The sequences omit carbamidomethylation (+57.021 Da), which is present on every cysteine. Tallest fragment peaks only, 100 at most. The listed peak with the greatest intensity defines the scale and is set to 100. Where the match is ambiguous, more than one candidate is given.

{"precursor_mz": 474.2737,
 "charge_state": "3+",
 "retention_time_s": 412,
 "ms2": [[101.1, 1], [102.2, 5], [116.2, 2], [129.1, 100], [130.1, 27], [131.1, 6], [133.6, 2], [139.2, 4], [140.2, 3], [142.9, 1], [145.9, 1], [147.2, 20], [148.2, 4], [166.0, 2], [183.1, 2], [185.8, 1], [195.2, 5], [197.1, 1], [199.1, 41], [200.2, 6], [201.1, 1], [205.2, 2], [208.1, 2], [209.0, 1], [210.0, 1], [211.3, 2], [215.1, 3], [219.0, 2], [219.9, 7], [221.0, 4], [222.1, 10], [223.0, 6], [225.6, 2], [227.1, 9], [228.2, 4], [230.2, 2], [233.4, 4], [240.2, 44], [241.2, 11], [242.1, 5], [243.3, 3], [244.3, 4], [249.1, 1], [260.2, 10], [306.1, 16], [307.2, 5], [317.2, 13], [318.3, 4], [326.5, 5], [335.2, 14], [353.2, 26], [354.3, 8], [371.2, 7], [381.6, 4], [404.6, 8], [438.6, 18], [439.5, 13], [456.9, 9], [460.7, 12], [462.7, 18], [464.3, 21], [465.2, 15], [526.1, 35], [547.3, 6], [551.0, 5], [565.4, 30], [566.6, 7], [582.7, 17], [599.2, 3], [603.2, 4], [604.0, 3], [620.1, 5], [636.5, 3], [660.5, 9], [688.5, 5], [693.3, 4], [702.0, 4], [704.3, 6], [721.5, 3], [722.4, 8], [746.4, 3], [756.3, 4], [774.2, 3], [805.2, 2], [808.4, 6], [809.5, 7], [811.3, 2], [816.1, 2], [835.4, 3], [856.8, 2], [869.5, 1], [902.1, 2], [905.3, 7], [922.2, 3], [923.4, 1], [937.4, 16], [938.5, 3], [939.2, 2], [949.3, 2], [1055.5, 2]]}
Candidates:
1) EKIIEDKTFGLK [0.99]
Elemental formula: C65H109N15O20
Theoretical neutral mass: 1419.7973 Da
Error: +1.4 ppm
Intensity explained: 46%
Cleavages seen: 9 of 11
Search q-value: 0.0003
Order not shown by the fragments: E1-K2, D6-K7
Explained peaks:
* 147.2 = y1
* 260.2 = y2
* 317.2 = y3
* 464.3 = y4
* 565.4 = y5
* 808.4 = y7
* 404.6 = y7(2+)
* 937.4 = y8
* 526.1 = y9(2+)
* 582.7 = y10(2+)
* 371.2 = b3
* 129.1 = y1-H2O
* 547.3 = y5-H2O
* 240.2 = b2-H2O
* 353.2 = b3-H2O
* 460.7 = y8-NH3(2+) or y8-H2O(2+)
* 566.6 = y5 iso1
* 938.5 = y8 iso1

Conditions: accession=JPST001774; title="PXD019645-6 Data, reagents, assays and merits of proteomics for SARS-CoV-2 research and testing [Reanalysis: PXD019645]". Digestion of the proteins employed trypsin. Acquired on Orbitrap Fusion Lumos. Expect fragment mass errors of up to 0.5 m/z.